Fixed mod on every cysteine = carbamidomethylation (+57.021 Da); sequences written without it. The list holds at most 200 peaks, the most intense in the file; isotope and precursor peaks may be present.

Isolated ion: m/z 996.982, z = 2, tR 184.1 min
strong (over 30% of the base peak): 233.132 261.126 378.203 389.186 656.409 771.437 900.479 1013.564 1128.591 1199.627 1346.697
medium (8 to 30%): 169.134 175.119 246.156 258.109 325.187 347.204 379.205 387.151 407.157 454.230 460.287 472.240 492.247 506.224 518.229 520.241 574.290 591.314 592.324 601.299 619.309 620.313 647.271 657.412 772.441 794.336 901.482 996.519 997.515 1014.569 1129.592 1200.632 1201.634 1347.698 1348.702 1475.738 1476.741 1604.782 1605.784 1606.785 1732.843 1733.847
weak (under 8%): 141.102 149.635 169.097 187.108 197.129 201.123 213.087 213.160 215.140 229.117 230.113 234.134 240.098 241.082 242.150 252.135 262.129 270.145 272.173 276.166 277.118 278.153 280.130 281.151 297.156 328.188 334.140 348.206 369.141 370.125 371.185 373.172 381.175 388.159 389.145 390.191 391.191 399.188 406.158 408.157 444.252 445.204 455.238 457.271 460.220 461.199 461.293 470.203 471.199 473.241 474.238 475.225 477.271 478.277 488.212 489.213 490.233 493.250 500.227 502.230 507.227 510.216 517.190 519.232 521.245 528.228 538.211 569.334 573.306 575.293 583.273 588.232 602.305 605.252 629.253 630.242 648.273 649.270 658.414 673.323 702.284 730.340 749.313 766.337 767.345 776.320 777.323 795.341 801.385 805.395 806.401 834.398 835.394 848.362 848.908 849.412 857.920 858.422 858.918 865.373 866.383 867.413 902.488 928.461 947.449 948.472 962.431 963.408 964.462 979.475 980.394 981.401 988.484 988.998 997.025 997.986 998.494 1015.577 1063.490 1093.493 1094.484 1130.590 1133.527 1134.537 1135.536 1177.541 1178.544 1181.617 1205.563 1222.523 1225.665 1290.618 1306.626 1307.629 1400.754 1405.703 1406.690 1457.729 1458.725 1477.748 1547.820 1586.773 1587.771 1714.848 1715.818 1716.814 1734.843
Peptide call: M[Oxidation]IQEEFADLEDPVLTAR
Reliability: secure
Lower-ranked matches: none
Modifications: oxidation on M1; Chemical formula: C86H137N21O31S; Theoretical neutral mass: 1991.9510 Da; Precursor neutral mass: 1991.949 Da; Order not shown by the fragments: M1-I2, P12-V13
Annotation:
m/z 175.119: y1
m/z 197.129: b2-64
m/z 201.123: int. DL-28
m/z 213.087: int. DP
m/z 213.160: int. VL
m/z 215.140: int. LT
m/z 229.117: int. DL
m/z 230.113: int. QE-28
m/z 233.132: a2
m/z 234.134: a2 isotope
m/z 240.098: int. QE-18
m/z 242.150: int. IQ
m/z 246.156: y2
m/z 258.109: int. QE
m/z 261.126: b2
m/z 262.129: b2 isotope
m/z 277.118: int. EF
m/z 325.187: b3-64
m/z 334.140: int. FAD
m/z 347.204: y3
m/z 348.206: y3 isotope
m/z 369.141: int. QEE-18
m/z 387.151: int. QEE
m/z 389.186: b3
m/z 390.191: b3 isotope
m/z 391.191: b3 2nd isotope
m/z 454.230: b4-64
m/z 460.287: y4
m/z 461.293: y4 isotope
m/z 490.233: a4
m/z 518.229: b4
m/z 519.232: b4 isotope
m/z 583.273: b5-64
m/z 591.314: y11-18(2+)
m/z 630.242: b5-17
m/z 647.271: b5
m/z 648.273: b5 isotope
m/z 649.270: b5 2nd isotope
m/z 656.409: y6
m/z 657.412: y6 isotope
m/z 658.414: y6 2nd isotope
m/z 730.340: b6-64
m/z 771.437: y7
m/z 772.441: y7 isotope
m/z 794.336: b6
m/z 795.341: b6 isotope
m/z 857.920: y15-18(2+)
m/z 858.422: y15-18(2+) isotope
m/z 858.918: y15-18(2+) 2nd isotope
m/z 865.373: b7
m/z 866.383: b7 isotope
m/z 900.479: y8
m/z 901.482: y8 isotope
m/z 902.488: y8 2nd isotope
m/z 1013.564: y9
m/z 1014.569: y9 isotope
m/z 1015.577: y9 2nd isotope
m/z 1093.493: b9
m/z 1128.591: y10
m/z 1129.592: y10 isotope
m/z 1130.590: y10 2nd isotope
m/z 1181.617: y11-18
m/z 1199.627: y11
m/z 1200.632: y11 isotope
m/z 1201.634: y11 2nd isotope
m/z 1222.523: b10
m/z 1346.697: y12
m/z 1347.698: y12 isotope
m/z 1348.702: y12 2nd isotope
m/z 1457.729: y13-18
m/z 1458.725: y13-18 isotope
m/z 1475.738: y13
m/z 1476.741: y13 isotope
m/z 1477.748: y13 2nd isotope
m/z 1586.773: y14-18
m/z 1587.771: y14-18 isotope
m/z 1604.782: y14
m/z 1605.784: y14 isotope
m/z 1606.785: y14 2nd isotope
m/z 1715.818: y15-17
m/z 1716.814: y15-17 isotope
m/z 1732.843: y15
m/z 1733.847: y15 isotope
m/z 1734.843: y15 2nd isotope

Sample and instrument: Sample details: organism: Synechococcus; treatment: cyanophage infection. Digest: trypsin. Acquisition details: instrument Q Exactive, fragmentation HCD.